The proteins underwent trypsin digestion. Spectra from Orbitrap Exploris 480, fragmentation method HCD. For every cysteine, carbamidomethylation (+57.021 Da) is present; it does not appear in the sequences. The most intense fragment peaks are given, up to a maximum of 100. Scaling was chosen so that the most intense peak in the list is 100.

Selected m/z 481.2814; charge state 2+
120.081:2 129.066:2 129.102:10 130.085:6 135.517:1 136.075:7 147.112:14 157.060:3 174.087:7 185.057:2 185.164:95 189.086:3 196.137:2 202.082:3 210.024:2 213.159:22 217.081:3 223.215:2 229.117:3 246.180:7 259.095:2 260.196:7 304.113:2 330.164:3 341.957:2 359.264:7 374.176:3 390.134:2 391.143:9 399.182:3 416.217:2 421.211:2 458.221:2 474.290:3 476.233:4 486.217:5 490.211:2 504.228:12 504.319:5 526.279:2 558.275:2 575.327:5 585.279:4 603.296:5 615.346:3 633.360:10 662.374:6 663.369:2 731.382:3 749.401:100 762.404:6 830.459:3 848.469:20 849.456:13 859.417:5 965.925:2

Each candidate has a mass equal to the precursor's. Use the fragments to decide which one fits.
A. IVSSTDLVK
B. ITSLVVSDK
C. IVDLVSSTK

IVSSTDLVK (A).

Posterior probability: 0.99
Matched peaks: 147.112 is y1, 246.180 is y2, 359.264 is y3, 474.290 is y4, 662.374 is y6, 749.401 is y7, 848.469 is y8, 213.159 is b2, 603.296 is b6, 129.102 is y1-H2O, 130.085 is y1-NH3, 830.459 is y8-H2O, 585.279 is b6-H2O, 185.164 is a2, 189.086 is int(ST), 217.081 is int(TD), 229.117 is int(DL), 304.113 is int(STD), 330.164 is int(TDL), 391.143 is int(SSTD)